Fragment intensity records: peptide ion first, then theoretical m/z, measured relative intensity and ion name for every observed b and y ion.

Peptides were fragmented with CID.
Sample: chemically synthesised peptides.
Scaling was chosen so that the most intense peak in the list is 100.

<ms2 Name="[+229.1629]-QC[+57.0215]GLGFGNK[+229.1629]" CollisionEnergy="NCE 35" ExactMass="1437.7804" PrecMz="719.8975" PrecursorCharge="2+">
<peak_mz>358.23 376.28 490.32 518.26 541.29 547.34 575.28 688.36 694.41 745.39 751.43 864.51 892.45 921.54 949.48 1063.52 1081.57</peak_mz>
<height>44 29 30 28 2 64 36 74 33 37 94 39 40 58 13 33 100</height>
<label>"b1" "y1" "y2" "b2" "y8++" "y3" "b3" "b4" "y4" "b5" "y5" "y6" "b6" "y7" "b7" "b8" "y8"</label>
</ms2>

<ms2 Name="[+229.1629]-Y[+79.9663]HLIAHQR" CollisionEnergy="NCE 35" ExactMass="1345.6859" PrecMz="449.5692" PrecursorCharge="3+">
<peak_mz>175.12 220.62 256.14 303.18 305.63 312.68 362.18 369.22 418.72 437.75 440.24 473.20 511.27 522.77 586.79 610.26 624.36 723.34 737.44 836.43 907.46</peak_mz>
<height>11 12 15 14 38 19 97 28 54 16 46 3 100 13 18 61 42 21 5 5 3</height>
<label>"y1" "y3++" "y4++" "y2" "b2++" "y5++" "b3++" "y6++" "b4++" "y7++" "y3" "b1" "y4" "b6++" "b7++" "b2" "y5" "b3" "y6" "b4" "b5"</label>
</ms2>

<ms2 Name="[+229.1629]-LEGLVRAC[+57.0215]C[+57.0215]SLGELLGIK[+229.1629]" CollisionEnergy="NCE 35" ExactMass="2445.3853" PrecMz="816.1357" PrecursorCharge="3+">
<peak_mz>343.25 376.28 449.29 472.30 484.81 489.36 529.32 546.38 564.82 642.40 644.84 659.47 688.35 739.90 741.47 744.90 772.55 773.41 775.42 837.93 853.47 894.47 897.57 901.59 903.00 951.01 958.61 959.54 968.61 979.52 988.06 1036.07 1052.58 1071.70 1128.64 1158.73 1288.67 1318.76 1488.79 1549.83 1674.85 1787.93 1901.02</peak_mz>
<height>8 31 4 13 2 13 4 60 4 9 6 39 16 2 11 15 29 32 4 100 4 71 3 5 5 57 18 10 2 48 36 23 29 3 3 4 2 1 2 2 2 1 1</height>
<label>"b1" "y1" "b6++" "b2" "b7++" "y2" "b3" "y3" "b8++" "b4" "b9++" "y4" "b10++" "y11++" "b5" "b11++" "y5" "b12++" "y12++" "b13++" "y13++" "b14++" "b6" "y6" "y14++" "b15++" "y7" "y15++" "b7" "b16++" "y16++" "b17++" "y17++" "y8" "b8" "y9" "b9" "y10" "b11" "y12" "b13" "b14" "b15"</label>
</ms2>

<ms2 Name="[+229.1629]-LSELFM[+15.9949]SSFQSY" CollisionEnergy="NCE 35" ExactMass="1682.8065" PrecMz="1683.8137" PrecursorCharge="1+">
<peak_mz>559.33 672.41 718.30 819.48 966.52 1012.41 1053.55 1125.49 1140.58 1287.65 1341.57 1415.71 1502.74</peak_mz>
<height>31 32 2 62 34 3 22 3 28 24 8 83 100</height>
<label>"b3" "b4" "y6" "b5" "b6" "y8" "b7" "y9" "b8" "b9" "y11" "b10" "b11"</label>
</ms2>

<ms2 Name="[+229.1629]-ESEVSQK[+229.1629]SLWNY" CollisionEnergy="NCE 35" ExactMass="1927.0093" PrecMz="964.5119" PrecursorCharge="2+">
<peak_mz>359.21 446.24 575.29 623.86 667.37 674.36 723.91 761.39 816.95 873.97 889.45 1039.58 1167.64 1246.70 1254.67 1333.74 1353.74 1446.82 1482.78 1569.81</peak_mz>
<height>4 2 13 11 21 9 45 4 46 100 4 6 3 4 12 2 6 3 2 6</height>
<label>"b1" "b2" "b3" "b7++" "b8++" "b4" "b9++" "b5" "b10++" "b11++" "b6" "y6" "y7" "b7" "y8" "b8" "y9" "b9" "y10" "y11"</label>
</ms2>

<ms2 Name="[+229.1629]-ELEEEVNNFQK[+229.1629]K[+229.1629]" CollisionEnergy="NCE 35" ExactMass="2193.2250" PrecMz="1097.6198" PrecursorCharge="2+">
<peak_mz>359.21 376.28 472.30 601.34 618.88 668.41 730.38 732.93 733.53 797.45 859.42 861.59 909.99 918.52 958.49 1008.66 1072.54 1122.70 1186.58 1236.75 1333.65 1335.81 1461.71 1464.86 1593.90 1722.94 1818.96 1836.03</peak_mz>
<height>16 32 17 44 7 12 61 21 60 21 100 48 48 56 55 32 41 43 36 82 30 71 25 47 45 29 44 23</height>
<label>"b1" "y1" "b2" "b3" "y6++" "y7++" "b4" "y8++" "y2" "y9++" "b5" "y3" "b11++" "y11++" "b6" "y4" "b7" "y5" "b8" "y6" "b9" "y7" "b10" "y8" "y9" "y10" "b11" "y11"</label>
</ms2>

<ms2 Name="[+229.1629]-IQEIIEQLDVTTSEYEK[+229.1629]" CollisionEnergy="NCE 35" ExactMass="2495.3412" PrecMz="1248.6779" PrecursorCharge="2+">
<peak_mz>376.28 471.31 505.32 600.36 650.83 668.38 707.37 713.44 771.40 797.42 826.52 835.92 884.46 892.46 949.00 955.57 985.50 1013.53 1077.55 1083.62 1086.55 1185.62 1196.71 1300.65 1311.74 1410.80 1413.73 1511.85 1541.79 1612.90 1670.83 1783.92 1828.97 1897.00 1992.04</peak_mz>
<height>17 15 8 47 2 28 3 45 2 16 48 6 26 4 12 59 27 4 14 62 51 100 54 43 51 27 28 11 16 3 26 17 5 8 3</height>
<label>"y1" "b2" "y2" "b3" "y9++" "y3" "y10++" "b4" "y11++" "y4" "b5" "y12++" "y5" "y13++" "y14++" "b6" "y6" "y15++" "y16++" "b7" "y7" "y8" "b8" "y9" "b9" "b10" "y10" "b11" "y11" "b12" "y12" "y13" "b14" "y14" "b15"</label>
</ms2>

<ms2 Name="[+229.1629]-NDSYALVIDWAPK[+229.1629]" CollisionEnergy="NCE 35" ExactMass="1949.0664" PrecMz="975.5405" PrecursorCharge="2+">
<peak_mz>344.21 376.28 459.24 473.33 544.37 546.27 702.91 709.34 730.44 780.37 845.47 893.46 958.56 992.53 1057.62 1105.61 1170.71 1220.64 1241.75 1404.81 1406.72 1477.75 1491.84 1606.87</peak_mz>
<height>3 11 19 100 12 6 4 13 61 30 23 50 20 43 16 27 10 83 8 2 14 36 10 1</height>
<label>"b1" "y1" "b2" "y2" "y3" "b3" "y10++" "b4" "y4" "b5" "y5" "b6" "y6" "b7" "y7" "b8" "y8" "b9" "y9" "y10" "b10" "b11" "y11" "y12"</label>
</ms2>

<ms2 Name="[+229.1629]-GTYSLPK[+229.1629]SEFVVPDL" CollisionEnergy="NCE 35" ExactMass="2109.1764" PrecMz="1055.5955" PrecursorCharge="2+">
<peak_mz>344.18 551.30 603.37 638.33 646.88 711.41 751.42 784.94 818.43 834.47 861.98 884.01 932.53 990.05 1359.77 1667.94 1767.01</peak_mz>
<height>2 2 5 7 16 16 11 34 2 68 5 100 5 55 7 2 7</height>
<label>"y3" "b3" "b7++" "b4" "b8++" "b9++" "b5" "b10++" "y7" "b11++" "y13++" "b12++" "b13++" "b14++" "y10" "b11" "b12"</label>
</ms2>